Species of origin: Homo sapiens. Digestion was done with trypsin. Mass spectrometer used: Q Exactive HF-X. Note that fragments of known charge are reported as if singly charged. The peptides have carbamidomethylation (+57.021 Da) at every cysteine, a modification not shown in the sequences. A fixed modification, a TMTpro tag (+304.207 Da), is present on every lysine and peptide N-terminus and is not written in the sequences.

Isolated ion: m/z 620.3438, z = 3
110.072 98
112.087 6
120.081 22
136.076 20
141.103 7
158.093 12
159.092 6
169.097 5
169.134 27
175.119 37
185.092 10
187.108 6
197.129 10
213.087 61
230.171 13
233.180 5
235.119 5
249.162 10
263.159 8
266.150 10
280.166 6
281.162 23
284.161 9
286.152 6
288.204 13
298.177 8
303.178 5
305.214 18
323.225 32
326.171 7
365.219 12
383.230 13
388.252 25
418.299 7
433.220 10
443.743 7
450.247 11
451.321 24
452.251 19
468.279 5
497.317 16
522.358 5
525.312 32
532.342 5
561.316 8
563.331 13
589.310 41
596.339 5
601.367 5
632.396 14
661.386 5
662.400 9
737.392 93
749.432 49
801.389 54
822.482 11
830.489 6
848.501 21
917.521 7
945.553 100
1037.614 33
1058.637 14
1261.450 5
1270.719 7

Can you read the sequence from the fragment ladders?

The 3+ precursor ion, m/z 620.3438, has neutral mass 1858.010 Da.

The y-ion series, read from the C-terminus, with a start of 19.018 (water plus a proton):
y1 175.119: +156.101 = R
y 303.178: +128.059 = possibly Q, or A + G (order not shown)
y 450.247: +147.069 = F
y 563.331: +113.084 = L/I
y 662.400: +99.069 = V
y 749.432: +87.032 = S
y 848.501: +99.069 = V
y 945.553: +97.052 = P
y 1058.637: +113.084 = L/I
y 1270.719: +212.082 = possibly D + P (order not shown)
Delta mass, final y ion to intact peptide (MH+): 588.30 = possibly H + M(+15.99), after taking off the terminal +304.21 (order not shown)

b-ion series, N-terminus onward, starting at 1.007 (a proton):
b1 452.251: +451.244 = M(+15.99) with the terminal +304.21
b2 589.310: +137.059 = H
b4 801.389: +212.079 = possibly D + P (order not shown)

Sequence with mass gaps: M[Oxidation]H(212.079 Da)LPVSVLF(128.059 Da)R. Each L may be isoleucine.

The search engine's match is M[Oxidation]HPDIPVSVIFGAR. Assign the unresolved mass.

PD weighs 212.080, for the gap of 212.079.
GA weighs 128.059, for the gap of 128.059.
Total: 1858.010 Da calculated, 1858.010 Da from the precursor.

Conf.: secure
Fragment ions: imm(H) = 110.072, imm(R-NH3) = 112.087, imm(F) = 120.081, y1-NH3 = 158.093, VS-H2O internal = 169.097, PV-CO internal = 169.134, y1 = 175.119, PD-CO internal = 185.092, VS internal = 187.108, PV internal = 197.129, PD internal = 213.087, HP internal = 235.119, PVS-H2O internal = 266.150, PVS internal = 284.161, y3-NH3 = 286.152, y3 = 303.178, cleaved tag = 305.214, PDI internal = 326.171, PVSV internal = 383.230, y4-NH3 = 433.220, y4 = 450.247, b1 = 452.251, b2-CH4SO = 525.312, a2 = 561.316, y5 = 563.331, b2 = 589.310, y6 = 662.400, b4-CH4SO = 737.392, y7 = 749.432, b4 = 801.389, y8-H2O = 830.489, y8 = 848.501, y9 = 945.553, y10 = 1058.637, y12 = 1270.719